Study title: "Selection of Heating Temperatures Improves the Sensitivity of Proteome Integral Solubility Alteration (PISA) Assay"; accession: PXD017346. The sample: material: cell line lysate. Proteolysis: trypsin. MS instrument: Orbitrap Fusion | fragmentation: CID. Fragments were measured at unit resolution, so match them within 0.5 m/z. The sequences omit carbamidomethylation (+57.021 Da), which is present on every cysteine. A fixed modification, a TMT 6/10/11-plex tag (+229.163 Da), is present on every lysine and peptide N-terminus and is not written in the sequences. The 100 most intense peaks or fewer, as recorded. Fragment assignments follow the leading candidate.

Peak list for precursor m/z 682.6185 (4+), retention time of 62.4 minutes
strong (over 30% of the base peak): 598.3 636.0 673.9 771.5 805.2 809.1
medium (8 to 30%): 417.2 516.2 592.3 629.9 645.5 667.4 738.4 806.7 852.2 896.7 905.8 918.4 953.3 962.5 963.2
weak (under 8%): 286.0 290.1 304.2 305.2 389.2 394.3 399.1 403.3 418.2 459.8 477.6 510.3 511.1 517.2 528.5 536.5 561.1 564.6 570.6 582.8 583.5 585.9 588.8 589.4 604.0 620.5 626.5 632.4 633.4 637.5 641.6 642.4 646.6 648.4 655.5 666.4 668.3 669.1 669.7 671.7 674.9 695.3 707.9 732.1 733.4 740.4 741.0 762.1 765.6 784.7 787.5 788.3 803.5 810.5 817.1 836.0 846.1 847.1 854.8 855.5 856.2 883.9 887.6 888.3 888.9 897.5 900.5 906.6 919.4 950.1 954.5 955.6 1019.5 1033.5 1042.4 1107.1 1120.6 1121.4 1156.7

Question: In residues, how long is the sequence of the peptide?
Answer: Peptide length = 21 residues.

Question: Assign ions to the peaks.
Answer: y2 (304.2); y3 (417.2); y4 (516.2); y5 (645.5); y6 (805.2); y7 (918.4); b4 (655.5); b6 (962.5); b11²⁺ (740.4); b14²⁺ (905.8); b14-H2O²⁺ (896.7); b15-H2O²⁺ (953.3); y3 13C (418.2); y4 13C (517.2); y5 13C (646.6); y7 13C (919.4)

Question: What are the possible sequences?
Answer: QLAIFCPHVALQTTICEVLER
Probability correct: 0.99
Could also be: nothing close

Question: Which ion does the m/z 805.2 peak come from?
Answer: For m/z 805.2, the assignment is y6: the last 6 residues (CEVLER), charge 1+.

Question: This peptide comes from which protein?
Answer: Exopolyphosphatase PRUNE1 (PRUNE1, Q86TP1), residues 298 to 318.